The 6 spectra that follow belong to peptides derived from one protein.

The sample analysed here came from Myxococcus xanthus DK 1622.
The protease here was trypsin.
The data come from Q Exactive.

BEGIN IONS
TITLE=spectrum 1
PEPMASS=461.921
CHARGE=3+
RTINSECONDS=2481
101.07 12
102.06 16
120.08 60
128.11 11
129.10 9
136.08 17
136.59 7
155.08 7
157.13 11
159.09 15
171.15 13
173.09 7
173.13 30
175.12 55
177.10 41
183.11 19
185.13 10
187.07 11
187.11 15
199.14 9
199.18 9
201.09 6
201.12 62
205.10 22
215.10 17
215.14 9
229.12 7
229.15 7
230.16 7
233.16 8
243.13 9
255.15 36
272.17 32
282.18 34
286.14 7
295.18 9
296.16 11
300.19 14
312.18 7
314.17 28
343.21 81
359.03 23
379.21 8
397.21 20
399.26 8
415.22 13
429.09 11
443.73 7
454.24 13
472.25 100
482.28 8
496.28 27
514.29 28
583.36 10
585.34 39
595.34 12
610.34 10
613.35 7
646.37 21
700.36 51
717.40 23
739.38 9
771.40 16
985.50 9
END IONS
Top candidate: VTVVDVADLEAPR, high, 99%
Explained peaks: 175.12 [y1 +R]; 272.17 [y2 +P]; 136.59 [y2^2+]; 343.21 [y3 +A]; 472.25 [y4 +E]; 585.34 [y5 +L]; 700.36 [y6 +D]; 771.40 [y7 +A]; 985.50 [y9 +DV]; 201.12 [b2 +VT]; 300.19 [b3 +V]; 399.26 [b4 +V]; 514.29 [b5 +D]; 613.35 [b6 +V]; 255.15 [y2-NH3]; 454.24 [y4-H2O]; 183.11 [b2-H2O]; 282.18 [b3-H2O]; 496.28 [b5-H2O]; 595.34 [b6-H2O]; 173.13 [a2]; 171.15 [internal-VV-CO]; 173.09 [internal-EA-CO]; 187.07 [internal-AD]; 187.11 [internal-VD-CO]; 199.14 [internal-VV]; 201.09 [internal-EA]; 215.10 [internal-VD]; 215.14 [internal-LE-CO]; 229.12 [internal-DL]; 243.13 [internal-LE]; 286.14 [internal-DVA]; 314.17 [internal-VVD]; 415.22 [internal-TVVD]; 102.06 [imm E]

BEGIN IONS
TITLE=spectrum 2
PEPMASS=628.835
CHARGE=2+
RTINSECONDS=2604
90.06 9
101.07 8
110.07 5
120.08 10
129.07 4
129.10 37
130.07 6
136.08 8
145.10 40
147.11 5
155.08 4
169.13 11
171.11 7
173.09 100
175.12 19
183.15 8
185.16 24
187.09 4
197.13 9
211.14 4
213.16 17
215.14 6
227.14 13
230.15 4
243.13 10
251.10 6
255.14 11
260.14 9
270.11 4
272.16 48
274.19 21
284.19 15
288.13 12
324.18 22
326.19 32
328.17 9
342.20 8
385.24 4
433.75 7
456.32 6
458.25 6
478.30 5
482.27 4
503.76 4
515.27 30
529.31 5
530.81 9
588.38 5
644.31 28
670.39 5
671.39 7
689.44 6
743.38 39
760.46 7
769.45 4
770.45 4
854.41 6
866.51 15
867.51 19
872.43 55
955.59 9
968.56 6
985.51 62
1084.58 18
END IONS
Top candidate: TAVLEVEGWPR, high, 99%
Explained peaks: 175.12 [y1 +R]; 458.25 [y3 +WP]; 515.27 [y4 +G]; 644.31 [y5 +E]; 743.38 [y6 +V]; 872.43 [y7 +E]; 1084.58 [y9 +VL]; 173.09 [b2 +TA]; 272.16 [b3 +V]; 385.24 [b4 +L]; 985.51 [b9]; 255.14 [y2-NH3]; 854.41 [y7-H2O]; 155.08 [b2-H2O]; 145.10 [a2]; 171.11 [internal-AV]; 185.16 [internal-VL-CO]; 213.16 [internal-VL]; 215.14 [internal-LE-CO]; 243.13 [internal-LE]; 342.20 [internal-VLE]

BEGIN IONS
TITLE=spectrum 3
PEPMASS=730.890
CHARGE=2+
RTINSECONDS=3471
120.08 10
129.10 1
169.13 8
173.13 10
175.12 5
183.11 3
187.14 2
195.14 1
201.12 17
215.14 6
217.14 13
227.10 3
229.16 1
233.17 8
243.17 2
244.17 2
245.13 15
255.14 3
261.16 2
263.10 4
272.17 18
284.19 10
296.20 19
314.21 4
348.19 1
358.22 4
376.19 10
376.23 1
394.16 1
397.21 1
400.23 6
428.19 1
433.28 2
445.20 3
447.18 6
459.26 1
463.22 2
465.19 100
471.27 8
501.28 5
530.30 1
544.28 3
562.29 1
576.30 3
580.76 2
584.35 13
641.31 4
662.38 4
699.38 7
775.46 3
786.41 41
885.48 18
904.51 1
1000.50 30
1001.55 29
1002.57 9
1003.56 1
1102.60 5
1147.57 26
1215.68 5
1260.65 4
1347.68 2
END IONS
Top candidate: LSLFDVSDLAQPR, high, 99%
Explained peaks: 175.12 [y1 +R]; 272.17 [y2 +P]; 400.23 [y3 +Q]; 471.27 [y4 +A]; 584.35 [y5 +L]; 699.38 [y6 +D]; 786.41 [y7 +S]; 885.48 [y8 +V]; 1000.50 [y9 +D]; 1147.57 [y10 +F]; 1260.65 [y11 +L]; 1347.68 [y12 +S]; 201.12 [b2 +LS]; 314.21 [b3 +L]; 576.30 [b5 +FD]; 255.14 [y2-NH3]; 183.11 [b2-H2O]; 296.20 [b3-H2O]; 173.13 [a2]; 233.17 [internal-LF-CO]; 261.16 [internal-LF]; 263.10 [internal-FD]; 348.19 [internal-SLF]; 376.19 [internal-LFD]; 463.22 [internal-SLFD]; 120.08 [imm F]

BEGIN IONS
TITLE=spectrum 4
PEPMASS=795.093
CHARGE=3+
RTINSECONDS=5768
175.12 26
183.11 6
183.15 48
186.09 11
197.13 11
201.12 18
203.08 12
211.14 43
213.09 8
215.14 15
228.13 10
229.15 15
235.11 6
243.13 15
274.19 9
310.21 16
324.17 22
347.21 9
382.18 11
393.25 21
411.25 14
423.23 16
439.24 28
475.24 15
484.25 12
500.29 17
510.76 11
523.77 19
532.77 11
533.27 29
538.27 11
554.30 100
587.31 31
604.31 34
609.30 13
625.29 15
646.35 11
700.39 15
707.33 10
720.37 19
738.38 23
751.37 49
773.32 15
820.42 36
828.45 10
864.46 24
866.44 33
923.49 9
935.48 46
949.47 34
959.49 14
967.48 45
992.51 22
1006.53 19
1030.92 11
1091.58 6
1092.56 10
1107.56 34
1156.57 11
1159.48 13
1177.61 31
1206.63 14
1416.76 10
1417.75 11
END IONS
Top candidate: VSHVDSLQTPLVTAPFHPPMLP, fairly high, 90%
Explained peaks: 229.15 [y2 +LP]; 554.30 [y5 +PPM]; 935.48 [y8 +PFH]; 1006.53 [y9 +A]; 1107.56 [y10 +T]; 1206.63 [y11 +V]; 1416.76 [y13 +PL]; 324.17 [b3 +VSH]; 423.23 [b4 +V]; 538.27 [b5 +D]; 625.29 [b6 +S]; 738.38 [b7 +L]; 866.44 [b8 +Q]; 967.48 [b9 +T]; 484.25 [b9^2+]; 532.77 [b10^2+ +P]; 211.14 [y2-H2O]; 439.24 [y4-H2O]; 720.37 [b7-H2O]; 949.47 [b9-H2O]; 475.24 [b9-H2O^2+]; 523.77 [b10-H2O^2+]; 183.11 [internal-SL-H2O]; 201.12 [internal-SL]; 310.21 [internal-PLV]; 382.18 [internal-PFH]; 707.33 [internal-PFHPPM]; 1417.75 [y13 iso1]

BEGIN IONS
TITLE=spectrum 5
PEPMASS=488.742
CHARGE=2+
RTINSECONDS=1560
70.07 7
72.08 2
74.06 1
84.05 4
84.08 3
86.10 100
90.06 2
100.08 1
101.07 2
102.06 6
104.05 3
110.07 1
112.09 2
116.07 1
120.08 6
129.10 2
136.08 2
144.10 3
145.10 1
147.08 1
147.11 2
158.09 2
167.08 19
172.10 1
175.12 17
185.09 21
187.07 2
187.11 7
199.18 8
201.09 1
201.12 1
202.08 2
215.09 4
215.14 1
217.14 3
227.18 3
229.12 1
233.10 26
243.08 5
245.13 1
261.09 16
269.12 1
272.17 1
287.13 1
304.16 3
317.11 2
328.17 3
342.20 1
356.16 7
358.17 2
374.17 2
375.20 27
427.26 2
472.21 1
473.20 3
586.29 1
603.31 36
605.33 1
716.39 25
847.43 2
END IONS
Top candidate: EMLLDAER, high, 99%
Explained peaks: 175.12 [y1 +R]; 304.16 [y2 +E]; 375.20 [y3 +A]; 603.31 [y5 +LD]; 716.39 [y6 +L]; 847.43 [y7 +M]; 261.09 [b2 +EM]; 374.17 [b3 +L]; 158.09 [y1-NH3]; 287.13 [y2-NH3]; 358.17 [y3-NH3]; 472.21 [y4-H2O]; 473.20 [y4-NH3]; 586.29 [y5-NH3]; 243.08 [b2-H2O]; 356.16 [b3-H2O]; 102.06 [a1]; 233.10 [a2]; 187.07 [internal-DA]; 199.18 [internal-LL-CO]; 201.09 [internal-AE]; 201.12 [internal-LD-CO]; 217.14 [internal-ML-CO]; 227.18 [internal-LL]; 229.12 [internal-LD]; 245.13 [internal-ML]; 342.20 [internal-LLD]; 84.05 [imm E-H2O]; 86.10 [imm L/I]; 104.05 [imm M]; 112.09 [imm R-NH3]

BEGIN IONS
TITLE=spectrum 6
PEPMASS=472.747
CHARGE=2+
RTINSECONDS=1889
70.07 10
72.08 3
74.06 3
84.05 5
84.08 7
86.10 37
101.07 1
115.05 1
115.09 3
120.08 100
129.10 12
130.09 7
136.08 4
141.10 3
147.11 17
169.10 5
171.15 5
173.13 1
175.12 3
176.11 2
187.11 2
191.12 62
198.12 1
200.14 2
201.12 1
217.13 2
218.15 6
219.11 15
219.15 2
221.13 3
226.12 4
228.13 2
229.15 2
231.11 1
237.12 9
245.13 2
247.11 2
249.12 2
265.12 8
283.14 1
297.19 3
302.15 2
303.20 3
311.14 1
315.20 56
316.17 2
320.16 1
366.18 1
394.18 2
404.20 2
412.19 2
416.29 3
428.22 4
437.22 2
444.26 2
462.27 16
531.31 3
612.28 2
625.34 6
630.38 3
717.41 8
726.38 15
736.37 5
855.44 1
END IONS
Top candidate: AFTYFPAK, high, 99%
Explained peaks: 147.11 [y1 +K]; 218.15 [y2 +A]; 315.20 [y3 +P]; 462.27 [y4 +F]; 625.34 [y5 +Y]; 726.38 [y6 +T]; 219.11 [b2 +AF]; 320.16 [b3 +T]; 129.10 [y1-H2O]; 130.09 [y1-NH3]; 200.14 [y2-H2O]; 201.12 [y2-NH3]; 297.19 [y3-H2O]; 444.26 [y4-H2O]; 855.44 [y7-H2O]; 428.22 [y7-H2O^2+]; 302.15 [b3-H2O]; 612.28 [b5-H2O]; 191.12 [a2]; 141.10 [internal-PA-CO]; 169.10 [internal-PA]; 217.13 [internal-FP-CO]; 221.13 [internal-FT-CO]; 231.11 [internal-FT-H2O]; 237.12 [internal-TY-CO]; 245.13 [internal-FP]; 247.11 [internal-TY-H2O]; 249.12 [internal-FT]; 265.12 [internal-TY]; 283.14 [internal-YF-CO]; 311.14 [internal-YF]; 316.17 [internal-FPA]; 394.18 [internal-FTY-H2O]; 412.19 [internal-FTY]; 70.07 [imm P]; 74.06 [imm T]; 84.08 [imm K-NH3]; 120.08 [imm F]; 136.08 [imm Y]

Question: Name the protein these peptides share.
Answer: Lipoprotein (MXAN_7023, Q1CWT7).

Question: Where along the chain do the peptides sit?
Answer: TAVLEVEGWPR (176-186), EMLLDAER (187-194), VTVVDVADLEAPR (240-252), LSLFDVSDLAQPR (584-596), AFTYFPAK (618-625), VSHVDSLQTPLVTAPFHPPMLP (709-730).

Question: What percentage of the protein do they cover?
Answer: Coverage 10% (75/730 residues).